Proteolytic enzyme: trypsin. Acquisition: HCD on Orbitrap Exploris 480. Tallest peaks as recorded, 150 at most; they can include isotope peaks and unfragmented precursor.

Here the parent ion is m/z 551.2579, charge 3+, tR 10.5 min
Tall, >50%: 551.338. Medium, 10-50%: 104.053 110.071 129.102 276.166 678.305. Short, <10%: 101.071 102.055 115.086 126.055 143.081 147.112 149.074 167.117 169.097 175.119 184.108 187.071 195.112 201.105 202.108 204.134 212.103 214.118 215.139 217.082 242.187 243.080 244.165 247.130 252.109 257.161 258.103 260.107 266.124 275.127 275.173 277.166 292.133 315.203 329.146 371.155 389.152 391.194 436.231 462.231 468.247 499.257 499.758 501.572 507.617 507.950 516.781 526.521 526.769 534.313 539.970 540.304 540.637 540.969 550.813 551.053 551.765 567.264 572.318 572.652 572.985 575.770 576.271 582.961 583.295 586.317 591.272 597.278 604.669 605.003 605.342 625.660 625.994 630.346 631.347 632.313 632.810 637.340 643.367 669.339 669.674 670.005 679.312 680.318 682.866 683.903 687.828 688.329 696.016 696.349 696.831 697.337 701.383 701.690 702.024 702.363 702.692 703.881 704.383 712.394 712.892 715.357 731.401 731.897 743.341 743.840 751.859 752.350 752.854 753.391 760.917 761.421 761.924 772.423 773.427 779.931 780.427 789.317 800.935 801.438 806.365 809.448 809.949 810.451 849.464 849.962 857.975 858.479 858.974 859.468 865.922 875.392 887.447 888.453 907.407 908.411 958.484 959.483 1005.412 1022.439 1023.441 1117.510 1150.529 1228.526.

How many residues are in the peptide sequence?
It has 14 residues.

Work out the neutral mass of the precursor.
The neutral mass is 1650.752 Da, from (m/z − 1.00728) × 3.

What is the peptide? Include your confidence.
- MQELKDTQSEADTR, very strong, 99%

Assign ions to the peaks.
101.071 = immonium Q, 102.055 = immonium E, 104.053 = immonium M, 175.119 = y1+, 243.080 = b2-NH3+, 260.107 = b2+, 276.166 = y2+, 389.152 = b3+, 391.194 = y3+, 462.231 = y4+, 575.770 = y10++, 576.271 = y10++ isotope, 591.272 = y5+, 632.313 = y11++, 632.810 = y11++ isotope, 678.305 = y6+, 679.312 = y6+ isotope, 680.318 = y6+ 2nd isotope, 687.828 = y12-H2O++, 688.329 = y12-H2O++ isotope, 696.831 = y12++, 697.337 = y12++ isotope, 751.859 = y13-H2O++, 752.350 = y13-NH3++, 752.854 = y13-NH3++ isotope, 806.365 = y7+, 907.407 = y8+, 908.411 = y8+ isotope, 1005.412 = y9-NH3+, 1022.439 = y9+, 1023.441 = y9+ isotope, 1150.529 = y10+
Further peaks fit a co-eluting peptide: AAADAASVEAPK [z=2] - 143.081 = b2+, 147.112 = y1+, 214.118 = b3+, 244.165 = y2+, 315.203 = y3+, 329.146 = b4+, 630.346 = y6+, 701.383 = y7+, 772.423 = y8+, 887.447 = y9+, 958.484 = y10+